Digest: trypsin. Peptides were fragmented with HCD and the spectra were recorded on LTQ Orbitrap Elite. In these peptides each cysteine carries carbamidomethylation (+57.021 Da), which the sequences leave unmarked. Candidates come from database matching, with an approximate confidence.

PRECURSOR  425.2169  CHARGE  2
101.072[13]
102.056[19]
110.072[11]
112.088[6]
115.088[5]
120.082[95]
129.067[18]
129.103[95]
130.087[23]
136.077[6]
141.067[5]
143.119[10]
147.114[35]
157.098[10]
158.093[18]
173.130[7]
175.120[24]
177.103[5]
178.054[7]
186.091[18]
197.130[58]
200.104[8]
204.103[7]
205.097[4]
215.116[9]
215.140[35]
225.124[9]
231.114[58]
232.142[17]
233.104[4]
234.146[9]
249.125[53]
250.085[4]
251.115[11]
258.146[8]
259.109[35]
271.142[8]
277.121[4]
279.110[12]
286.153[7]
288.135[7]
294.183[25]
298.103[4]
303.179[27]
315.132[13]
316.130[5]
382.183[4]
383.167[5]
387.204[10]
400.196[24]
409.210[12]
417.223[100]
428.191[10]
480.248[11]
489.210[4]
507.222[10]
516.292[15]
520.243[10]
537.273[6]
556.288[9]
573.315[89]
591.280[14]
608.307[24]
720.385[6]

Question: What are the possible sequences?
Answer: EFGVNAGR, 99%

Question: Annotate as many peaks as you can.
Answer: 101.072 [internal AG-CO]; 102.056 [a1]; 112.088 [Imm-R-NH3]; 120.082 [Imm-F]; 129.067 [internal AG]; 129.103 [internal GV-CO]; 157.098 [internal GV]; 158.093 [y1-NH3]; 175.120 [y1]; 177.103 [internal FG-CO]; 205.097 [internal FG]; 215.116 [y2-NH3]; 232.142 [y2]; 249.125 [a2]; 259.109 [b2-H2O]; 271.142 [internal GVN]; 277.121 [b2]; 286.153 [y3-NH3]; 303.179 [y3]; 316.130 [b3-H2O]; 400.196 [y4-NH3]; 417.223 [y4]; 516.292 [y5]; 556.288 [y6-NH3]; 573.315 [y6]; 720.385 [y7]

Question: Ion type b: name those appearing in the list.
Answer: b2.

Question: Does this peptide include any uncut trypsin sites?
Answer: No site was missed.